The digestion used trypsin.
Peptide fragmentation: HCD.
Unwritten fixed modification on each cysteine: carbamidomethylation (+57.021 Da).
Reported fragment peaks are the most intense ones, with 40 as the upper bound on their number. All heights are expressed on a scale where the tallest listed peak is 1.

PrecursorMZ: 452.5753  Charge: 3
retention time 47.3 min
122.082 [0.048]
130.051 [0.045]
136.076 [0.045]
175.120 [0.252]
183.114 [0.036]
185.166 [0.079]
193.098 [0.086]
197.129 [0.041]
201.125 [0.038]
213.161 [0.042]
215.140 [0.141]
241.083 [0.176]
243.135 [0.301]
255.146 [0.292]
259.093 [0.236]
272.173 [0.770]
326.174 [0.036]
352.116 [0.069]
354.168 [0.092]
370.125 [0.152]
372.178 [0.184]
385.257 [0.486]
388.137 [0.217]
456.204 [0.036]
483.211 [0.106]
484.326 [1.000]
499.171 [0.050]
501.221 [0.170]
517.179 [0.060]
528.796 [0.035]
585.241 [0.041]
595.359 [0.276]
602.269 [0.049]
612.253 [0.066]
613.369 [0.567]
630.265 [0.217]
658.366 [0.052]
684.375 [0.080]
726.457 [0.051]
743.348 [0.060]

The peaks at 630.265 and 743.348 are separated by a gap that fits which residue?
The gap is 113.083, which matches leucine or isoleucine (L/I), residue mass 113.084.

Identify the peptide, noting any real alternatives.
LEEEELEVLPR
Posterior probability: 99%

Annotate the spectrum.
175.120: y1, 185.166: internal VL-CO, 213.161: internal VL, 215.140: a2, 241.083: internal EE-H2O, 243.135: b2, 255.146: y2-NH3, 259.093: internal EE, 272.173: y2, 354.168: b3-H2O, 370.125: internal EEE-H2O, 372.178: b3, 385.257: y3, 388.137: internal EEE, 483.211: b4-H2O, 484.326: y4, 501.221: b4, 517.179: internal EEEE, 595.359: y5-H2O, 602.269: a5, 612.253: b5-H2O, 613.369: y5, 630.265: b5, 726.457: y6, 743.348: b6

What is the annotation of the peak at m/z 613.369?
m/z 613.369, ion y5, the last 5 residues (EVLPR), charge 1+.

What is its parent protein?
E3 ubiquitin-protein ligase TRIM11 (TRIM11, Q96F44), residues 200 to 210.

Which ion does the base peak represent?
The ion observed at m/z 484.326 is y4. It represents the last 4 residues (VLPR), charge 1+.

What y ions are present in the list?
y1, y2, y3, y4, y5 and y6.